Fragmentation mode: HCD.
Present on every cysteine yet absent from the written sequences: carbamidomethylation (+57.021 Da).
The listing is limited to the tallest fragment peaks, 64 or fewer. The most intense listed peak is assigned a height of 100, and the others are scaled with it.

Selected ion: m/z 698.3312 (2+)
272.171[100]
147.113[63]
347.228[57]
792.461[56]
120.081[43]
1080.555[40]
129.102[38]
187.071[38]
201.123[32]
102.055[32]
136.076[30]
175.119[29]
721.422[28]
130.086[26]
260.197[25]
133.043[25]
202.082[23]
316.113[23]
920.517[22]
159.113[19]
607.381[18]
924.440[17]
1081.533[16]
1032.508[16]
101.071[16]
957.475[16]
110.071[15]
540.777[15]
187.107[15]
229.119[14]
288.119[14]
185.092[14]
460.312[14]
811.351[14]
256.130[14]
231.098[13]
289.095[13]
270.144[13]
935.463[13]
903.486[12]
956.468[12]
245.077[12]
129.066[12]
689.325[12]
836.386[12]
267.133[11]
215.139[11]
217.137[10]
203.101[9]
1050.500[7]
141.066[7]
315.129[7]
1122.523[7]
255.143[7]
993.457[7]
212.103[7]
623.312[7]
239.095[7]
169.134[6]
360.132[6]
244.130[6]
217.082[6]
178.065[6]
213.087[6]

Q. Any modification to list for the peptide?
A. Yes, modified as follows: deamidation on N2.

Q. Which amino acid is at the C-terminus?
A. Lysine, written K.

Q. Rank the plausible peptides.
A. AN[Deamidated]ECQANFISIK
How sure: 99%

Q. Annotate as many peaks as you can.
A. 147.113 y1; 260.197 y2; 347.228 y3; 460.312 y4; 607.381 y5; 721.422 y6; 792.461 y7; 920.517 y8; 1080.555 y9; 540.777 y9^2; 187.071 b2; 316.113 b3; 129.102 y1-H2O; 130.086 y1-NH3; 903.486 y8-NH3; 288.119 a3; 689.325 precursor-H2O^2; 201.123 int IS; 217.082 int N[Deamidated]E-CO; 245.077 int N[Deamidated]E; 289.095 int CQ; 360.132 int CQA; 101.071 imm(Q); 102.055 imm(E); 120.081 imm(F); 133.043 imm(C(cam))

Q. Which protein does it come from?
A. Transitional endoplasmic reticulum ATPase (VCP, P55072), residues 532 to 543.

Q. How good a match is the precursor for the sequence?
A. A theoretical m/z of 698.3323 puts the error at -1.6 ppm.

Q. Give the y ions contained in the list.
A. y1, y2, y3, y4, y5, y6, y7, y8 and y9.